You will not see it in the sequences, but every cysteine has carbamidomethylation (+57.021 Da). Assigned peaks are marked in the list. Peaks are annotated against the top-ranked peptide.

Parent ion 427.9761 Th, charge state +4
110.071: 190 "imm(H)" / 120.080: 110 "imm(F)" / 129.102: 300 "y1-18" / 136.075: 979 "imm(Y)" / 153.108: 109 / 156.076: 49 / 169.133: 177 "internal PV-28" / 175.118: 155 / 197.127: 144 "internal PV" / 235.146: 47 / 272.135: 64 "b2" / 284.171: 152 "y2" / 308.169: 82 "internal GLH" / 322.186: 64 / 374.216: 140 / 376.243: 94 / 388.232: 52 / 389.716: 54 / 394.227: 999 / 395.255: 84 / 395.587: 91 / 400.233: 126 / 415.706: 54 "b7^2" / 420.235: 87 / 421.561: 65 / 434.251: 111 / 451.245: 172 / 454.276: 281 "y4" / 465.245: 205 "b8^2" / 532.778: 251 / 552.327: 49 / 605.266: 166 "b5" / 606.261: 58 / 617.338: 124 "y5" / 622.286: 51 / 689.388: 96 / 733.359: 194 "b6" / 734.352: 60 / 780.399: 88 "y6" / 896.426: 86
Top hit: DRFGEKPVYYGLHK (prob. 99%)
PTMs: none
Calculated monoisotopic mass: 1707.8733 Da
Intensity explained: 51%
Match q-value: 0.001
Order taken from the database: D1-R2, F3-E5, G11-L12, H13-K14

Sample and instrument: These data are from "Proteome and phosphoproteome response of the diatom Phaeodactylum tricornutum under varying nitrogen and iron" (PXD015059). Experimental condition: organism: Phaeodactylum tricornutum; material: cells. Enzyme used for proteolysis: trypsin. The experiment used LTQ Orbitrap Velos as its mass spectrometer.